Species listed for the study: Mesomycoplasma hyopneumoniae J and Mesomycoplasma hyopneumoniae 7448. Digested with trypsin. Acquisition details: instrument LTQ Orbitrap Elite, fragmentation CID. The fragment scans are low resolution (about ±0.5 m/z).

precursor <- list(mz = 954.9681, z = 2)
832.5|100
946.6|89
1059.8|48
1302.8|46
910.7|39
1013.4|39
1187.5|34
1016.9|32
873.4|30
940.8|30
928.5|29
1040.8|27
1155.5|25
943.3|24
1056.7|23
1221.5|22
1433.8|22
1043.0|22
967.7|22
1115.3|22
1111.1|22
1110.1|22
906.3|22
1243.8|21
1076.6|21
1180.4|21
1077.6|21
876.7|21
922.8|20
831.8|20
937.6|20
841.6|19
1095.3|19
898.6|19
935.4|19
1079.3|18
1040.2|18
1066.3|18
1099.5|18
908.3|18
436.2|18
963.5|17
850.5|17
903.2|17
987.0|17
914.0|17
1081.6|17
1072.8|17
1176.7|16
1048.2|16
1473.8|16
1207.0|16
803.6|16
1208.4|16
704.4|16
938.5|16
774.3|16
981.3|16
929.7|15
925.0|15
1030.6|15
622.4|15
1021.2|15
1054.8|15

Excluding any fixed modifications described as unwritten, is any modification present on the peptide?
The answer is no.

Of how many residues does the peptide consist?
Residue count: 17.

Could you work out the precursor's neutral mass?
1907.922 Da, from (m/z − 1.00728) × 2.

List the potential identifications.
#1 LSQFMDQINPLGEMASK	firm

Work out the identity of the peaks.
436.2 = y(4); 622.4 = y(6); 704.4 = b(6)-H2O; 832.5 = y(8); 850.5 = b(7); 898.6 = y(16) 2+; 928.5 = y(9)-H2O; 929.7 = y(9)-H2O isotope; 946.6 = y(9); 963.5 = b(8); 1059.8 = y(10); 1187.5 = y(11); 1302.8 = y(12); 1433.8 = y(13); 1473.8 = b(13)